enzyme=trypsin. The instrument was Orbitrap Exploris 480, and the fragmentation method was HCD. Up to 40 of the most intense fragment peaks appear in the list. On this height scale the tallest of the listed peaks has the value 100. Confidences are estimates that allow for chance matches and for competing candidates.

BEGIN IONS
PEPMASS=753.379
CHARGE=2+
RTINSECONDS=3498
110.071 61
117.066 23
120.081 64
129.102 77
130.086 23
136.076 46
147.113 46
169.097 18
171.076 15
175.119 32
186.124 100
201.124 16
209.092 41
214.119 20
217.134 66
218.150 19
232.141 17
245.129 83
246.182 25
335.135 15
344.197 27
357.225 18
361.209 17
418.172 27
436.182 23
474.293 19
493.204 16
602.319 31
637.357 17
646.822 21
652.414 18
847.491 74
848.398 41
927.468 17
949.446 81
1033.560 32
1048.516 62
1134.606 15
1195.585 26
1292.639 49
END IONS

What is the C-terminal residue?
K, lysine.

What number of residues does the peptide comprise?
It contains 14 residues.

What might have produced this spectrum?
NVPFVTGSEELDAK
Estimated confidence: very high, 99%

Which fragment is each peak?
186.124  a2
949.446  y9
129.102  y1-H2O
120.081  imm(F)
1048.516  y10
1292.639  y12
147.113  y1
848.398  y8
344.197  int VPF
1195.585  y11
130.086  y1-NH3
646.822  y12^2
214.119  b2
218.150  y2
201.124  y2-NH3

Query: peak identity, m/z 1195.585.
m/z 1195.585 is identified as y11, representing the last 11 residues (FVTGSEELDAK), charge 1+.

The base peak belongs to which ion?
m/z 186.124 represents a2, namely the first 2 residues (NV), charge 1+, minus CO.

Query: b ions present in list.
b2.

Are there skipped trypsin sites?
No missed sites.